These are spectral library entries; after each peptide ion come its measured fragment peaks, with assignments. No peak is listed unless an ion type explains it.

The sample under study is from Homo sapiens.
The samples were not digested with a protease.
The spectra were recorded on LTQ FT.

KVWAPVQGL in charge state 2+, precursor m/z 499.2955
1. 132.10 | 503 <y1>
2. 189.12 | 567 <y2>
3. 317.18 | 288 <y3>
4. 325.19 | 253 <int. PVQ>
5. 485.29 | 890 <b4>
6. 513.30 | 308 <y5>
7. 584.34 | 230 <y6>
8. 681.41 | 855 <b6>
9. 809.46 | 999 <b7>
10. 866.49 | 331 <b8>
Certainty: 0.99